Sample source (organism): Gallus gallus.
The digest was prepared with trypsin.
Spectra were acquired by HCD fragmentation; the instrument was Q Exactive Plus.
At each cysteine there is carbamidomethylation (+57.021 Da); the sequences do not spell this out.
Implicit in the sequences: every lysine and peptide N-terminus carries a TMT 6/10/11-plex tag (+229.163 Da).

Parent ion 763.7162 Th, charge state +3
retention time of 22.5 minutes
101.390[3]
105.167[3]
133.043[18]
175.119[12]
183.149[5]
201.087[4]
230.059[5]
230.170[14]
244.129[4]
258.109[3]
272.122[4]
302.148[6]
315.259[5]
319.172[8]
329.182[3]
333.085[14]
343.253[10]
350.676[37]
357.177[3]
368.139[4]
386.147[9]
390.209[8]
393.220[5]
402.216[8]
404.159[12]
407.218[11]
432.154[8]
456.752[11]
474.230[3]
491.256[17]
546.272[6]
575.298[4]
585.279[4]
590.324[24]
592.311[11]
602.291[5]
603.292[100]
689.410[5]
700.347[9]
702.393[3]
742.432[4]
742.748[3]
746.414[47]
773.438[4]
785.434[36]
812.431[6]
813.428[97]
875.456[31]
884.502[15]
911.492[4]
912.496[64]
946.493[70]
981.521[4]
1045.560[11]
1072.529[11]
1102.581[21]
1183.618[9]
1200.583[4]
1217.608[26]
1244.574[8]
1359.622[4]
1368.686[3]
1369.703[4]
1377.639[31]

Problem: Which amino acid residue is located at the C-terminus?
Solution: Arginine [R].

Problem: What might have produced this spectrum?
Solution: GDSGGPLVCN(deam)GVAEGVVTAGSR
Confidence in the match: 99%
Other contenders: none found

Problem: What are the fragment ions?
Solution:
| m/z | ion |
|---|---|
| 175.119 | y1 |
| 319.172 | y3 |
| 390.209 | y4 |
| 491.256 | y5 |
| 590.324 | y6 |
| 746.414 | y8 |
| 875.456 | y9 |
| 946.493 | y10 |
| 1045.560 | y11 |
| 1102.581 | y12 |
| 1217.608 | y13 |
| 1377.639 | y14 |
| 402.216 | b2 |
| 546.272 | b4 |
| 603.292 | b5 |
| 700.347 | b6 |
| 813.428 | b7 |
| 912.496 | b8 |
| 1072.529 | b9 |
| 1244.574 | b11 |
| 302.148 | y3-NH3 |
| 474.230 | y5-NH3 |
| 1200.583 | y13-NH3 |
| 1359.622 | y14-H2O |
| 585.279 | b5-H2O |
| 575.298 | a5 |
| 785.434 | a7 |
| 884.502 | a8 |
| 201.087 | int AE |
| 258.109 | int AEG |
| 272.122 | int N(deam)GV |
| 329.182 | int VTAG |
| 333.085 | int CN(deam)G |
| 357.177 | int GVAE |
| 432.154 | int VCN(deam)G |
| 133.043 | Imm-C(cam) |
| 230.170 | whole tag |

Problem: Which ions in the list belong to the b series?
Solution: b2, b4, b5, b6, b7, b8, b9 and b11.

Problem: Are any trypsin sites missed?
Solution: Missed sites: 0.

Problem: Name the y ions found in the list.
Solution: y1, y3, y4, y5, y6, y8, y9, y10, y11, y12, y13 and y14.